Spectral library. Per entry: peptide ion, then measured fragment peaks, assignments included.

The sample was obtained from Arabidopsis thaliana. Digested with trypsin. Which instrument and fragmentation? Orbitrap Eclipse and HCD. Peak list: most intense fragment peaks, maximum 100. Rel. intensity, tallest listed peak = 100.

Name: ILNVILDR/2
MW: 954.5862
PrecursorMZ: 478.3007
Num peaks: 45
84.080 6
86.096 100 Imm-L/I
92.633 3
120.080 23
129.102 6
130.085 4
136.075 5
140.143 5
147.112 6
151.222 5
151.231 5
151.254 7
151.263 9
157.097 12
158.092 4 y1-NH3
167.081 6
175.118 24 y1
185.092 13
186.123 9 internal-NV-CO
187.145 5
199.180 44 a2
214.118 5 internal-NV
227.175 17 b2
228.134 8 internal-LN
243.143 3
252.649 4
290.148 4 y2
301.115 4
327.205 6
341.219 11 b3
403.230 13 y3
450.010 3
483.223 3
485.282 6
516.314 31 y4
598.285 4
615.380 17 y5
659.374 17
695.004 4
712.400 9 y6-NH3
729.286 6
729.424 81 y6
772.456 14
842.504 16 y7
859.485 20
ID confidence: 0.99

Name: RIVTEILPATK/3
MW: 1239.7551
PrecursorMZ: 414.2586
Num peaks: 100
86.096 100 Imm-L/I
87.079 4
102.055 5 Imm-E
110.071 5
112.086 23 Imm-R-NH3
120.080 41
125.107 6
127.097 5
129.102 6 y1-H2O
140.143 15
147.112 5 y1
155.117 5
157.108 4
158.092 5
169.097 6
169.133 9
173.128 26
175.118 38
183.123 31
197.129 4
201.123 10
208.628 7 y4^2
228.145 7
243.145 27
248.160 14 y2
254.124 17
255.107 5
261.591 4
270.104 5
270.143 7 internal-PAT
272.135 42
276.597 5
285.133 5
289.162 34
290.592 4
311.172 4
319.199 6 y3
334.630 5
343.639 10
354.133 4
356.629 4
369.262 7 b3
372.151 9
375.235 5
379.090 5
385.650 4
388.231 37
392.153 4
397.097 4
398.238 5 y4-H2O
400.660 5
406.658 10
409.653 4
416.176 5
416.250 39 y4
418.660 7
427.670 5
435.176 6
436.178 14
442.178 5
445.179 5
449.171 4
452.298 8 b4-H2O
454.183 9
463.191 5
468.258 7
470.310 5 b4
471.696 9
475.682 6
483.266 15
484.692 7
485.282 65
497.207 4
497.699 4
504.202 4
506.211 7
510.696 5
512.213 5
516.703 7
525.705 11
529.188 5
529.332 7 y5
534.720 4
535.225 5
540.716 7
549.724 5
571.357 10 a5
579.169 6
599.352 53 b5
600.234 4
632.353 5
668.238 4
684.437 9 a6
688.596 13
689.375 5
689.590 4
696.234 5
698.241 6
712.435 20 b6
740.277 7
ID confidence: 0.99

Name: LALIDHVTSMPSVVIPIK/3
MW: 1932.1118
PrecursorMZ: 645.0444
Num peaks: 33
133.086 12
147.112 29 y1
157.097 12 internal-PS-CO
157.133 32 a2
181.626 11
183.148 23 internal-IP-CO
185.092 16 internal-PS
185.128 38 b2
211.143 14 internal-IP
264.966 12
284.161 18 internal-PSV
293.921 13
355.241 14
357.249 100 y3
383.228 34 internal-PSVV
397.697 13
426.781 56 y8^2
441.565 15
470.337 24 y4
496.310 16 internal-PSVVI
540.508 16
636.126 15
641.554 14
664.388 17
668.469 20 y6
755.495 27 y7
762.454 34 b7
852.547 43 y8
863.494 19 b8
932.513 30 b9-H2O
950.523 21 b9
951.535 25
1063.550 20 b10-H2O
ID confidence: 0.99